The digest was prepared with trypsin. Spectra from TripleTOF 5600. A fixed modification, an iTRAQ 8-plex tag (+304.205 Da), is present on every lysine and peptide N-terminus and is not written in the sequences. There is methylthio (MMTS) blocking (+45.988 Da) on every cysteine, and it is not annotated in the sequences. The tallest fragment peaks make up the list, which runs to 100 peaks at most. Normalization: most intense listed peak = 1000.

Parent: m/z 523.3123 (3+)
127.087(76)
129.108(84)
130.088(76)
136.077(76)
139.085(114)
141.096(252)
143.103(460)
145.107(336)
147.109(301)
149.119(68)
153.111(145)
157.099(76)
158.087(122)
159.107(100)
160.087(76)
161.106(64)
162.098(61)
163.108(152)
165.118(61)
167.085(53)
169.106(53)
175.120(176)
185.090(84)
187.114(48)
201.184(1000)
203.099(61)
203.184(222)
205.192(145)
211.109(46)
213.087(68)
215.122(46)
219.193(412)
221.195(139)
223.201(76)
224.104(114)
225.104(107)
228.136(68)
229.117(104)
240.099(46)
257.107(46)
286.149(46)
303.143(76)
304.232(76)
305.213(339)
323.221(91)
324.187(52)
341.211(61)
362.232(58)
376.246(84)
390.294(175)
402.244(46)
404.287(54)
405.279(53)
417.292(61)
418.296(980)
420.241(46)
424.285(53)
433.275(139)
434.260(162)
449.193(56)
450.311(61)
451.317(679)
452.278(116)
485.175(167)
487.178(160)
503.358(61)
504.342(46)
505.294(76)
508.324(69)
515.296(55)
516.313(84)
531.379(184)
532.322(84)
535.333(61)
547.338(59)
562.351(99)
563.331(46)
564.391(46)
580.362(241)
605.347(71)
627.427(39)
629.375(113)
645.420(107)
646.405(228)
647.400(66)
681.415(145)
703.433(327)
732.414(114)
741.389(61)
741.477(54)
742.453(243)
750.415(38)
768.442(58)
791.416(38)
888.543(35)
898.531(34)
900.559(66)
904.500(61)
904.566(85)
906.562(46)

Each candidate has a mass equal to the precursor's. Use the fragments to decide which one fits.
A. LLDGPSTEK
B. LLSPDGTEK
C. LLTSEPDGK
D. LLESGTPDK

Option A.

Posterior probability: 0.99
Explained peaks: 418.296 b1; 451.317 y1; 305.213 intact tag; 703.433 b4; 580.362 y2; 646.405 b3; 531.379 b2; 390.294 a1; 681.415 y3; 562.351 y2-H2O; 904.500 y6-H2O; 341.211 y3++; 768.442 y4; 563.331 y2-NH3